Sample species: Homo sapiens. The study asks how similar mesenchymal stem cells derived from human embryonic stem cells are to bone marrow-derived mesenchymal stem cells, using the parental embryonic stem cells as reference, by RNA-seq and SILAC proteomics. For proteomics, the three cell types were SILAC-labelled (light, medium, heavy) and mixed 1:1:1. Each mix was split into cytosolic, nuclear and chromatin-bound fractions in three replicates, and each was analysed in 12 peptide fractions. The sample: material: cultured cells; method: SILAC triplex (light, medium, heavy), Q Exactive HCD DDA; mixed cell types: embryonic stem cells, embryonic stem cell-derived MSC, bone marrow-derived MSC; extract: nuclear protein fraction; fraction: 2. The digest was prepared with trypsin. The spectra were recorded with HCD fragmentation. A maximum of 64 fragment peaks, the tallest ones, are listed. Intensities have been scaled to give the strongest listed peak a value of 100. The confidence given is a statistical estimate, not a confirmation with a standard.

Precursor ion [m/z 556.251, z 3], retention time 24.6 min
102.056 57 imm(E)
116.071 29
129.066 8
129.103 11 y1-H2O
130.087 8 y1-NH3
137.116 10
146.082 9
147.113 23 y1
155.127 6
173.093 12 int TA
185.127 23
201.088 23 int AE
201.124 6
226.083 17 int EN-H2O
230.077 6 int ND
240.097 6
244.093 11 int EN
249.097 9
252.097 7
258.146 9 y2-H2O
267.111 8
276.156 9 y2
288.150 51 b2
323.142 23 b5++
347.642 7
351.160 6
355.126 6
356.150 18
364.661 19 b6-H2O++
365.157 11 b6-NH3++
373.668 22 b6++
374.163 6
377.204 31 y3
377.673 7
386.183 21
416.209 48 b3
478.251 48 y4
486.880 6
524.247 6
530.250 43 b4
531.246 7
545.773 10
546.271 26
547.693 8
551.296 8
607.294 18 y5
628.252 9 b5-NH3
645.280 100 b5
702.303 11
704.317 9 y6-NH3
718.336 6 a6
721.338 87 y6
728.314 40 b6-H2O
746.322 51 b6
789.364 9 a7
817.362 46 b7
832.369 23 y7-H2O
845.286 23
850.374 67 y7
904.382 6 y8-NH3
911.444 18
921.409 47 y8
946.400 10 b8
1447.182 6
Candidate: RMQNDTAENETTEK
Chance of being right: 0.99
Chemical formula: C64H107N21O29S; Monoisotopic mass: 1665.7264 Da; Explained intensity: 76%; Protein match: Caldesmon (CALD1, Q05682); Protein positions: 136-149; Order not fixed by the main ion series: R1-M2